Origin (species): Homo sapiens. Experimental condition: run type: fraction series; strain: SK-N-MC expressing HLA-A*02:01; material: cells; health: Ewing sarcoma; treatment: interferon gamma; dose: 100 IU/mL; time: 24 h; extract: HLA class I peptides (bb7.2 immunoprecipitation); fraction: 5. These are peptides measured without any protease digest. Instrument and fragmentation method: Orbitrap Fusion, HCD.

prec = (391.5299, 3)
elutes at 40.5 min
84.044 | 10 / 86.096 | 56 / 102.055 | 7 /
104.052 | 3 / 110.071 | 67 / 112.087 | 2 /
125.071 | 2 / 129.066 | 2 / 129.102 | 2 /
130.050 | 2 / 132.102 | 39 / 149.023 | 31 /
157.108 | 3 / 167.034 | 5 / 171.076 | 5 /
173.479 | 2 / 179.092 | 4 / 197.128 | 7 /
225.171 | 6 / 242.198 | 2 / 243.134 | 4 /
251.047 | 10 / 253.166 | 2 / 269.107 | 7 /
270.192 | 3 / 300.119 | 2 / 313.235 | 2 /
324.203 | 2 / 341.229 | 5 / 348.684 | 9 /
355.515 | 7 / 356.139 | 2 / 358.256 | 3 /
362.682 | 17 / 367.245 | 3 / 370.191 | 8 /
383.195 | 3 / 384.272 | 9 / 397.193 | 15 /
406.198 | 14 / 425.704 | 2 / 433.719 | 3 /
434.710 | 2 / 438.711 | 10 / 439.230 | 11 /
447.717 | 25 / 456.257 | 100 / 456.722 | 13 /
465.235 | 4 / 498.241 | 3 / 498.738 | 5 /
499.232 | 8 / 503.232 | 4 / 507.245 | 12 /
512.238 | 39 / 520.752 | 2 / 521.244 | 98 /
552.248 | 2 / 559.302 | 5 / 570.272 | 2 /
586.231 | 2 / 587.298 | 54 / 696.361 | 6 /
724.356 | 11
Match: RLADMHSTEI
Confidence: 99%
Mods: none; Molecular formula: C48H81N15O17S; Calculated monoisotopic mass: 1171.5656 Da; Explained intensity: 77%; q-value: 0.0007; From protein: Nuclear pore complex protein Nup155 (NUP155, O75694); Species: Homo sapiens; Observed mass: 1171.568 Da; Order not fixed by the main ion series: R1-L2
Interpreted peaks:
84.044 | 10 [Imm-E-H2O] / 86.096 | 56 [Imm-L/I] / 102.055 | 7 [Imm-E] /
104.052 | 3 [Imm-M] / 110.071 | 67 [Imm-H] / 112.087 | 2 [Imm-R-NH3] /
125.071 | 2 [unknown] / 129.066 | 2 [unknown] / 129.102 | 2 [unknown] /
130.050 | 2 [unknown] / 132.102 | 39 [y_1] / 149.023 | 31 [unknown] /
157.108 | 3 [unknown] / 167.034 | 5 [unknown] / 171.076 | 5 [unknown] /
173.479 | 2 [unknown] / 179.092 | 4 [unknown] / 197.128 | 7 [unknown] /
225.171 | 6 [unknown] / 242.198 | 2 [a_2] / 243.134 | 4 [y_2-H2O] /
251.047 | 10 [unknown] / 253.166 | 2 [b_2-NH3] / 269.107 | 7 [internal-MH] /
270.192 | 3 [b_2] / 300.119 | 2 [unknown] / 313.235 | 2 [a_3] /
324.203 | 2 [b_3-NH3] / 341.229 | 5 [b_3] / 348.684 | 9 [unknown] /
355.515 | 7 [unknown] / 356.139 | 2 [internal-MHS] / 358.256 | 3 [unknown] /
362.682 | 17 [b_6++] / 367.245 | 3 [unknown] / 370.191 | 8 [unknown] /
383.195 | 3 [unknown] / 384.272 | 9 [unknown] / 397.193 | 15 [b_7-H2O++] /
406.198 | 14 [b_7++] / 425.704 | 2 [unknown] / 433.719 | 3 [unknown] /
434.710 | 2 [unknown] / 438.711 | 10 [unknown] / 439.230 | 11 [b_4-NH3] /
447.717 | 25 [b_8-H2O++] / 456.257 | 100 [b_4] / 456.722 | 13 [b_8++] /
465.235 | 4 [unknown] / 498.241 | 3 [unknown] / 498.738 | 5 [unknown] /
499.232 | 8 [unknown] / 503.232 | 4 [unknown] / 507.245 | 12 [unknown] /
512.238 | 39 [b_9-H2O++] / 520.752 | 2 [unknown] / 521.244 | 98 [b_9++] /
552.248 | 2 [unknown] / 559.302 | 5 [a_5] / 570.272 | 2 [b_5-NH3] /
586.231 | 2 [unknown] / 587.298 | 54 [b_5] / 696.361 | 6 [a_6] /
724.356 | 11 [b_6]